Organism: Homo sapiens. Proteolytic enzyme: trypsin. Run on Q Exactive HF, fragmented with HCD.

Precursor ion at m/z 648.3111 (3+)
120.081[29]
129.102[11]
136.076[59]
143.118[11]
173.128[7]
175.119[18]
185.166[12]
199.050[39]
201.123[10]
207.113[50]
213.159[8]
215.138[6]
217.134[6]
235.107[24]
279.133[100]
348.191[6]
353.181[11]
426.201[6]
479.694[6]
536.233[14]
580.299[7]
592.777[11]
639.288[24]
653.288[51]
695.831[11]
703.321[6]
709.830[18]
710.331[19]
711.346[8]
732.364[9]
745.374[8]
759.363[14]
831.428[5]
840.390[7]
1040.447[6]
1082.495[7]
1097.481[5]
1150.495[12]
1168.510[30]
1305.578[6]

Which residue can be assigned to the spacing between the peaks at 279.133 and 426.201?
A difference of 147.068 is observed; it matches phenylalanine (F), residue mass 147.068.

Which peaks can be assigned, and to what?
y2 279.133
imm. Y 136.076
b11(2+) 653.288
a2 207.113
b10 1168.510
imm. F 120.081
b2 235.107
b12(2+) iso1 710.331
b12(2+) 709.830
b13(2+) 759.363
b10-18 1150.495
internal IV-28 185.166
internal IS 201.123
internal IV 213.159
internal IS-28 173.128
y3 426.201
b11 1305.578
b9 1040.447
b6 703.321
b3 348.191

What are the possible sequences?
AYISMHSYSQHIVFPY 0.99

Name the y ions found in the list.
y2 and y3.